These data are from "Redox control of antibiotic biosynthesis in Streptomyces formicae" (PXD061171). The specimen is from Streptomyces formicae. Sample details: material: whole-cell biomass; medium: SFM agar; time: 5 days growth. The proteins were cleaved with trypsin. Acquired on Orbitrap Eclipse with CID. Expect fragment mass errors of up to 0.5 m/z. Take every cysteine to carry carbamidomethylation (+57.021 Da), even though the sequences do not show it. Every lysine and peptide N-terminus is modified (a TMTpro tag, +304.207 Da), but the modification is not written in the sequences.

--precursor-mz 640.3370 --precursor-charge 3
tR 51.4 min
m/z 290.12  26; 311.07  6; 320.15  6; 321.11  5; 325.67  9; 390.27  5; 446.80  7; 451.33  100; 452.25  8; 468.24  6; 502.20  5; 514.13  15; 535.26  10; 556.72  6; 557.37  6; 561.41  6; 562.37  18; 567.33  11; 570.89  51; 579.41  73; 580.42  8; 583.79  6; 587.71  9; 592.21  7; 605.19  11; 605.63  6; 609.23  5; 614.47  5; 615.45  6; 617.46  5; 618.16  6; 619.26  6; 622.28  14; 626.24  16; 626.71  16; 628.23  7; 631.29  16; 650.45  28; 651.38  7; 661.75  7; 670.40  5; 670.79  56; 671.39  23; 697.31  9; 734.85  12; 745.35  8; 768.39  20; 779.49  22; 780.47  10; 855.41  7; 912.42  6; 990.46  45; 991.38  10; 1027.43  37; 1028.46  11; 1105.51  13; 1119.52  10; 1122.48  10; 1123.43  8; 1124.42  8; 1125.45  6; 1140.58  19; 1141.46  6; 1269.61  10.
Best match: YN(+0.98)NASGDIEAQK
Conf.: low
Other possibilities: YNN(+0.98)ASGDIEAQK [low]
The site of the modification is ambiguous.
Organism: Streptomyces formicae
Peak assignments (top candidate): 451.33 y1, 579.41 y2, 290.12 y2(2+), 650.45 y3, 325.67 y3(2+), 779.49 y4, 390.27 y4(2+), 446.80 y5(2+), 468.24 b1, 697.31 b3, 768.39 b4, 855.41 b5, 912.42 b6, 1027.43 b7, 514.13 b7(2+), 1140.58 b8, 570.89 b8(2+), 1269.61 b9, 670.79 b10(2+), 734.85 b11(2+), 561.41 y2-H2O, 567.33 y8-H2O(2+), 626.24 b9-H2O(2+), 452.25 y1+i, 580.42 y2+i, 651.38 y3+i, 780.47 y4+i, 1028.46 b7+i, 1141.46 b8+i